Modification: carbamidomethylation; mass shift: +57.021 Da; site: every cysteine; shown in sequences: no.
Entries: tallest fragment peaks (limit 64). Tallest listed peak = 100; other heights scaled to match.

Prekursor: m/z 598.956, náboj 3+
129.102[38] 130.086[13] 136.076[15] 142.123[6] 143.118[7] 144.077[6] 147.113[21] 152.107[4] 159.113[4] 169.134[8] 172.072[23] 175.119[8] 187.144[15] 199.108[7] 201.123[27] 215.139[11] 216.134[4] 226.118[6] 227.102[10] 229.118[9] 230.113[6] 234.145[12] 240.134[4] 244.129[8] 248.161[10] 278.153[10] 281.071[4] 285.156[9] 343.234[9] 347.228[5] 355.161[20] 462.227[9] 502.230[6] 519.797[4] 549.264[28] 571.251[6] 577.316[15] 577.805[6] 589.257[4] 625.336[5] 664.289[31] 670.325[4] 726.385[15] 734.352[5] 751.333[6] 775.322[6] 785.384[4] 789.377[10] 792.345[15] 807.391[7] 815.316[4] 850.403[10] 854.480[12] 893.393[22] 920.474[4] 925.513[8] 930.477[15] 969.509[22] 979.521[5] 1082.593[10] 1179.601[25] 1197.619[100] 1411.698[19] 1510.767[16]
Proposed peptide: LTPEQFSVTQDSGTER
Chance of being right: 90%
Other contenders: none
Mods: none | Formula: C75H119N21O30 | Theoretical neutral mass: 1793.8432 Da | Bonds covered: 7 of 15 | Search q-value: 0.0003 | Residues the ladder does not order: L1-T2, P3-V8, G13-E15
Ions assigned:
664.289  y6
549.264  y5
893.393  y8
792.345  y7
187.144  a2
215.139  b2
462.227  y4
175.119  y1
775.322  y7-NH3
785.384  b7-H2O

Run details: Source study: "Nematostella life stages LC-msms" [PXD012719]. Sampled organism(s): Nematostella vectensis. Proteolysis: trypsin. The experiment used Q Exactive as its mass spectrometer. These are deconvoluted peaks, so an ion of higher charge, the precursor included, can appear at its 1+ m/z.